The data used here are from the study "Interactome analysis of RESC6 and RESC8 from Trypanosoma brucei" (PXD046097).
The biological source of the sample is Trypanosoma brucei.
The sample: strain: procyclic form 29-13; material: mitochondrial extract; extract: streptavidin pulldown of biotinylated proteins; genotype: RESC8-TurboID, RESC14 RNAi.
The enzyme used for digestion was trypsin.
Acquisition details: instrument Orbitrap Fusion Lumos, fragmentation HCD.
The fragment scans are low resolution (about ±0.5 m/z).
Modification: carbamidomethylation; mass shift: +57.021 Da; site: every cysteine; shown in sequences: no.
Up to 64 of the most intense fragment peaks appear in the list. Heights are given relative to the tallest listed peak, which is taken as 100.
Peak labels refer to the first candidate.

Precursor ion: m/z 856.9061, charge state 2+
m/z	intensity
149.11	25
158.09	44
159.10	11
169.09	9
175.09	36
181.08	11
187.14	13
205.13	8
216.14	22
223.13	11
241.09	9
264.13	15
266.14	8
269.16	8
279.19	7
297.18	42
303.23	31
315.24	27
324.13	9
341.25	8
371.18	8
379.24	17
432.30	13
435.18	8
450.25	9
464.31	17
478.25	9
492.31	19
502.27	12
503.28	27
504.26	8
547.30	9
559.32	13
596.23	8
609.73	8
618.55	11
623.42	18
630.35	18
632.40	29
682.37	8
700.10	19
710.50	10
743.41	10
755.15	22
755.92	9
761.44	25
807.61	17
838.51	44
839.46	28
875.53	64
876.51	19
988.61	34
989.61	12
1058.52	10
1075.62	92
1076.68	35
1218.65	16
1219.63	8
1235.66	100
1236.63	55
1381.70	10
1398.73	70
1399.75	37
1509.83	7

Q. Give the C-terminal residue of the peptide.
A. R, that is, arginine.

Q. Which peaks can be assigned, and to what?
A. b2-H2O = 169.09, y1 = 175.09, b2 = 187.14, b3-H2O = 297.18, y2 = 303.23, b3 = 315.24, y3 = 432.30, a4 = 450.25, b4 = 478.25, y4 = 503.28, y4 13C = 504.26, y10++ = 618.55, y5 = 632.40, y11++ = 700.10, y6-H2O = 743.41, y6 = 761.44, y13++ = 807.61, b7 = 838.51, b7 13C = 839.46, y7 = 875.53, y7 13C = 876.51, y8 = 988.61, y8 13C = 989.61, y9-NH3 = 1058.52, y9 = 1075.62, y9 13C = 1076.68, y10-NH3 = 1218.65, y10-NH3 13C = 1219.63, y10 = 1235.66, y10 13C = 1236.63, y11-NH3 = 1381.70, y11 = 1398.73, y11 13C = 1399.75, y12-NH3 = 1509.83

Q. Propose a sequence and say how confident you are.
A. VSQYCSLNEEAEKR, 99%

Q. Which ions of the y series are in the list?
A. y1, y2, y3, y4, y5, y6, y7, y8, y9, y10, y11 and y13.